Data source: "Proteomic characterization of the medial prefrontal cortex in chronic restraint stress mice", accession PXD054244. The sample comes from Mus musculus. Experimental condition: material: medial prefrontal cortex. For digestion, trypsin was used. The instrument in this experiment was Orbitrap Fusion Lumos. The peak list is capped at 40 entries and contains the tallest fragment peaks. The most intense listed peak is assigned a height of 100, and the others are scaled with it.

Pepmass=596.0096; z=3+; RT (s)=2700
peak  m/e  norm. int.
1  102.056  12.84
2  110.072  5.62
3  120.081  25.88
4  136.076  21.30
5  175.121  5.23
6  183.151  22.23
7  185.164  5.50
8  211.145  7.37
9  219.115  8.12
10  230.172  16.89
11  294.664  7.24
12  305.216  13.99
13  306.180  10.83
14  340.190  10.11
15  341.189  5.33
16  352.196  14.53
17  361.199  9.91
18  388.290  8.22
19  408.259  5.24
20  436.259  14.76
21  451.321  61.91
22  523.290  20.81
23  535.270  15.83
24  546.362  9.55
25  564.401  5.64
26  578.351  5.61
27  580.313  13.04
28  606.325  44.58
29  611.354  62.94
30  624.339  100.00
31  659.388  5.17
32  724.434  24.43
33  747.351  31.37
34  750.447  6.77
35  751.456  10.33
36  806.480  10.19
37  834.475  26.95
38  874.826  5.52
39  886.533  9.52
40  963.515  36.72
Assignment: [+304.2071]-MSTPIEVLC[+57.0215]K[+304.2071] (confident)
PTMs: a TMTpro tag on the N-terminus, carbamidomethylation on C9 and a TMTpro tag on K10 | Chemical formula: C66[13C]14H138N14[15N]4O22S2 | Observed mass: 1785.007 Da | Order not shown by the fragments: P4-I5
Peak annotations: 102.06 = imm(E); 183.15 = internal PI-CO; 211.15 = internal PI; 305.22 = intact tag; 306.18 = y2++; 340.19 = internal PIE; 408.26 = a1; 436.26 = b1; 451.32 = y1; 523.29 = b2; 606.33 = b3-H2O; 611.35 = y2; 624.34 = b3; 724.43 = y3; 806.48 = y4-NH3; 834.48 = b5; 963.52 = b6